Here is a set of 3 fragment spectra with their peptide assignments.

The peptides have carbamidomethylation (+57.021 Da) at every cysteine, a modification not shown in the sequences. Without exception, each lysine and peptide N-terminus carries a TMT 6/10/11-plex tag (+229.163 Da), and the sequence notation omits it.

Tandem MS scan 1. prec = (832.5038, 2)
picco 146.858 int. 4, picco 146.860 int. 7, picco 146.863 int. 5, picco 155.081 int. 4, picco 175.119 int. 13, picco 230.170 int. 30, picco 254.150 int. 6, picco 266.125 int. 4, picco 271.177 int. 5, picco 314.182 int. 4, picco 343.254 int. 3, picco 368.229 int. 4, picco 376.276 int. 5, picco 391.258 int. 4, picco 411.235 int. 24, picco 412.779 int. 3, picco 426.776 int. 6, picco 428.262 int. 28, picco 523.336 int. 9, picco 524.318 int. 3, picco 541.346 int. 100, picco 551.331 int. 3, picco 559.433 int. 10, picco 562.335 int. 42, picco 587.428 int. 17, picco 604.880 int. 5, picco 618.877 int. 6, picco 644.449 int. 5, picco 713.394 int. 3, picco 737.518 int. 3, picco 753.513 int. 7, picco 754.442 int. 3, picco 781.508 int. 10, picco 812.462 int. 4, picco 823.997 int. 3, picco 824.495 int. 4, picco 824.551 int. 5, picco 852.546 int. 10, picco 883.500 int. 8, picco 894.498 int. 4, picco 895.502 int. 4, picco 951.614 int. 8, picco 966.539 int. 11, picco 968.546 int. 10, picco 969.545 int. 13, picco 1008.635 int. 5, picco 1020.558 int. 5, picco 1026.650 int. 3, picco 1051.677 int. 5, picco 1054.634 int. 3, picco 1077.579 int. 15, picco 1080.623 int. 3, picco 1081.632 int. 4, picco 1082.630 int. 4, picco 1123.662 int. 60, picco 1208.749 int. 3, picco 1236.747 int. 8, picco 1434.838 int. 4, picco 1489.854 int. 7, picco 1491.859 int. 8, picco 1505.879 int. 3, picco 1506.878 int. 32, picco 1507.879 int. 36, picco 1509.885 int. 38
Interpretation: KGHAVGDIPGVR
Match probability: 0.99
Theoretical neutral mass: 1662.9935 Da
Cleavages seen: 9 of 11
Residues the ladder does not order: P9-V11
Labelled peaks:
155.08: int PG
175.12: y1
230.17: whole tag
254.15: int PGV
266.13: int GHA
314.18: y3-NH3
411.24: y4-NH3
428.26: y4
524.32: y5-NH3
541.35: y5
559.43: a1
562.34: b7^2
587.43: b1
618.88: b8^2
644.45: b2
713.39: y7
753.51: a3
781.51: b3
812.46: y8
824.00: parent-NH3^2
824.50: parent-NH3^2 M+1
824.55: a4
852.55: b4
883.50: y9
951.61: b5
1008.64: b6
1020.56: y10
1077.58: y11
1123.66: b7
1208.75: a8
1236.75: b8

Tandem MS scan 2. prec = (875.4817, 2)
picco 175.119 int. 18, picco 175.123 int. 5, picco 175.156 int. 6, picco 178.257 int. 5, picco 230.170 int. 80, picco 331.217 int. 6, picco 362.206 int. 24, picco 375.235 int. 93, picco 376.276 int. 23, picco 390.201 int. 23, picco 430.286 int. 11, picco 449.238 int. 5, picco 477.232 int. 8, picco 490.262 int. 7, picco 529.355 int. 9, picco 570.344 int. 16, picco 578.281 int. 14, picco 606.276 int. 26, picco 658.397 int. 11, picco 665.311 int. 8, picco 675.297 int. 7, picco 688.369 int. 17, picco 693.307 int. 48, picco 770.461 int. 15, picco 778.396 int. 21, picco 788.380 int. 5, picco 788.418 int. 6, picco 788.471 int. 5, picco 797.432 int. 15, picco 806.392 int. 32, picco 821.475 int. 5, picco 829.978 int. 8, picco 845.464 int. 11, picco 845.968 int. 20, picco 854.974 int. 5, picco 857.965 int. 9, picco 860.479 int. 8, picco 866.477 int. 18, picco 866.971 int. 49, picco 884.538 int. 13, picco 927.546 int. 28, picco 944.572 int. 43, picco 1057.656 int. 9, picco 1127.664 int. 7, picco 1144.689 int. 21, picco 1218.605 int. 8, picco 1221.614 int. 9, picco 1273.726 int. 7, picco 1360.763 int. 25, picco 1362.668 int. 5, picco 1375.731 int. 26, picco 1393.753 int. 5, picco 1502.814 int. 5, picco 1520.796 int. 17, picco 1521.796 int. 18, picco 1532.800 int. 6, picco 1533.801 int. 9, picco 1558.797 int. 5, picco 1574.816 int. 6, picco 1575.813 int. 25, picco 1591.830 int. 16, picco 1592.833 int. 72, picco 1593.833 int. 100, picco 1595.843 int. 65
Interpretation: CSESIPKDSLR
Match probability: 0.99
Theoretical neutral mass: 1748.9497 Da
Cleavages seen: 8 of 10
Source protein: Poly [ADP-ribose] polymerase 1 (PARP1, P09874)
Residues the ladder does not order: P6-K7, S9-L10
Labelled peaks:
175.12: y1
230.17: whole tag
362.21: a1
375.24: y3
390.20: b1
449.24: a2
477.23: b2
490.26: y4
570.34: int PKD
578.28: a3
606.28: b3
665.31: a4
675.30: b4-H2O
688.37: b8^2
693.31: b4
770.46: int PKDSL
778.40: a5
788.38: b5-H2O
788.42: b10^2
806.39: b5
866.48: parent-H2O^2
866.97: parent-NH3^2
927.55: y6-NH3
944.57: y6
1057.66: y7
1127.66: y8-NH3
1144.69: y8
1273.73: y9
1360.76: y10
1375.73: b8

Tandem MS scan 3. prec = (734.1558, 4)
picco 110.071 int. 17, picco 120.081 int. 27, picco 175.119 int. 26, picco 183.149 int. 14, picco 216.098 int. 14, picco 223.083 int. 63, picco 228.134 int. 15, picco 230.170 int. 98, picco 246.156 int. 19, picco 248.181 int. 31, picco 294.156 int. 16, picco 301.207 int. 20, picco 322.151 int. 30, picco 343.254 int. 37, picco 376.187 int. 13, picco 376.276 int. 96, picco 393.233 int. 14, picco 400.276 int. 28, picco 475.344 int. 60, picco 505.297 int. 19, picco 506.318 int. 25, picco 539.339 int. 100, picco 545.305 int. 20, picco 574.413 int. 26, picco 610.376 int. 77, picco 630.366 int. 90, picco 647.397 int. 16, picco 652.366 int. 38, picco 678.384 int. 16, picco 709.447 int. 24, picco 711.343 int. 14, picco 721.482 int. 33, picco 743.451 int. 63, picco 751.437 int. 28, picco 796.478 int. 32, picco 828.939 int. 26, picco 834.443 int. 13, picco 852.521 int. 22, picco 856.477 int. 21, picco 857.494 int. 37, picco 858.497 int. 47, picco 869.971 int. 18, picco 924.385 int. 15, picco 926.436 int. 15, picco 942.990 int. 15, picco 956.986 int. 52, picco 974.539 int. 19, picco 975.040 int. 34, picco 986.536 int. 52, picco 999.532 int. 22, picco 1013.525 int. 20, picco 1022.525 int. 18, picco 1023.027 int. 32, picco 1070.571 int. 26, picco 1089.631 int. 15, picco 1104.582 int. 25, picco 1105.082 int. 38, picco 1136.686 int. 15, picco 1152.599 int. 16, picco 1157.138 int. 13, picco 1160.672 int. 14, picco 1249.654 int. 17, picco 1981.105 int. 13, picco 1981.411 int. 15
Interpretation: AVTELNEPLSNEDRNLLSVAYK
Match probability: 0.99
Theoretical neutral mass: 2932.5911 Da
Cleavages seen: 12 of 21
Residues the ladder does not order: T3-E4, P8-R14, N15-L17
Labelled peaks:
230.17: whole tag
301.21: b1
376.28: y1
400.28: b2
539.34: y2
610.38: y3
630.37: b4
709.45: y4
743.45: b5
796.48: y5
857.49: b6
974.54: y15^2
975.04: y15^2 M+1
986.54: b7
1136.69: y8

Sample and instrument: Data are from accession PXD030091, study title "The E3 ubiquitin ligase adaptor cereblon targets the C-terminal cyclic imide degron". Species in the dataset: Homo sapiens and Bos taurus. Recorded for this sample: strain: HEK293T; material: cells. For digestion, trypsin was used. The peptide ions were fragmented by HCD; the mass spectrometer was Orbitrap Fusion Lumos.